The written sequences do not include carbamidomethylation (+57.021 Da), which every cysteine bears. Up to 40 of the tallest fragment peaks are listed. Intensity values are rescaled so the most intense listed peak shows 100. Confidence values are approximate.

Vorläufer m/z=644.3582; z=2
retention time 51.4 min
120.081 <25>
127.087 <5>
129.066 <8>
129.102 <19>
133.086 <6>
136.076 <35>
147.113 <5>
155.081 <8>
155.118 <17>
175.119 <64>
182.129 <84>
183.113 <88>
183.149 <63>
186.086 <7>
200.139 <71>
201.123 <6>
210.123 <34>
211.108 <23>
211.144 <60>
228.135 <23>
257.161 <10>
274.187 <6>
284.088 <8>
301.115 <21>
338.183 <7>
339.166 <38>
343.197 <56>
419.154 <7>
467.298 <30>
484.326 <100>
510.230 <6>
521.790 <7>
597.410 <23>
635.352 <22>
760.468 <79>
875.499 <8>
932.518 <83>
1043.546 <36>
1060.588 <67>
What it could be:
1) QVQGDYLPIVR (confidence 0.99)
Calculated monoisotopic mass: 1286.6983 Da | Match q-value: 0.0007 | Measured neutral mass: 1286.702 Da
Explained peaks: 136.08 is immonium Y, 175.12 is y1, 183.15 is internal LP-CO, 186.09 is internal QG, 200.14 is a2, 210.12 is b2-H2O, 211.11 is b2-NH3, 211.14 is internal LP, 228.14 is b2, 257.16 is y2-NH3, 274.19 is y2, 301.12 is internal QGD, 338.18 is b3-H2O, 339.17 is b3-NH3, 467.30 is y4-NH3, 484.33 is y4, 510.23 is b5-H2O, 521.79 is y9-H2O++, 597.41 is y5, 635.35 is parent-H2O++, 760.47 is y6, 875.50 is y7, 932.52 is y8, 1043.55 is y9-NH3, 1060.59 is y9

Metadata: This one is from Arabidopsis thaliana. Proteolysis: trypsin. Spectra were recorded on Q Exactive HF using HCD fragmentation.